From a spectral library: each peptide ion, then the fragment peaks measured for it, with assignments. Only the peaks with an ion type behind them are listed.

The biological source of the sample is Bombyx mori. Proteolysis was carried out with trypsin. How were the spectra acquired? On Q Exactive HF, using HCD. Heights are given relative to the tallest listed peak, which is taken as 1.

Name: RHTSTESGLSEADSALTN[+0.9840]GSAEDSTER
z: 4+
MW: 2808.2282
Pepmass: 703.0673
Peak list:
	131.082 0.12 int SA-CO
	141.066 0.09 int SA-H2O
	145.061 0.12 int SG
	159.077 0.17 int SA
	171.077 0.12 int TS-H2O
	175.119 0.45 y1
	189.087 0.11 int TS
	199.072 0.18 int ES-H2O
	201.124 0.10 int LS
	215.140 0.10 int LT
	217.082 0.27 int ES
	256.094 0.16 int ESG-H2O
	274.104 0.14 int ESG
	288.120 0.10 int SEA
	356.674 0.11 b6²⁺
	400.189 0.12 b7²⁺
	403.147 0.09 int SEAD
	405.211 0.09 y3
	419.695 0.21 b8-H2O²⁺
	428.700 0.32 b8²⁺
	485.242 0.29 b9²⁺
	492.242 0.36 y4
	519.753 0.20 b10-H2O²⁺
	528.758 0.27 b10²⁺
	533.718 0.14 y10²⁺
	575.232 0.08 y11-H2O²⁺
	581.945 0.09 b17³⁺
	584.244 0.43 y11²⁺
	593.280 0.37 b11²⁺
	607.269 0.52 y5
	628.798 0.25 b12²⁺
	686.311 0.38 b13²⁺
	698.563 0.23 parent-H2O⁴⁺
	698.813 0.31 parent-NH3⁴⁺
	712.337 0.22 b6
	720.822 0.61 b14-H2O²⁺
	729.827 0.37 b14²⁺
	736.312 0.61 y6
	756.341 0.63 b15-H2O²⁺
	765.347 0.69 b15²⁺
	799.369 0.13 b7
	807.349 0.44 y7
	821.888 0.42 b16²⁺
	856.390 0.56 b8
	863.409 0.09 b17-H2O²⁺
	872.416 0.14 b17²⁺
	894.381 0.38 y8
	911.883 0.19 y18-H2O²⁺
	951.401 0.38 y9
	958.432 0.09 b19²⁺
	969.477 0.48 b9
	1001.953 0.08 b20²⁺
	1038.492 0.08 b10-H2O
	1048.422 0.17 y10-H2O
	1056.513 0.13 b10
	1066.430 1.00 y10
	1149.469 0.23 y11-H2O
	1167.478 0.88 y11
	1185.552 0.12 b11
	1262.550 0.09 y12-H2O
	1280.567 0.12 y12
How sure: 99%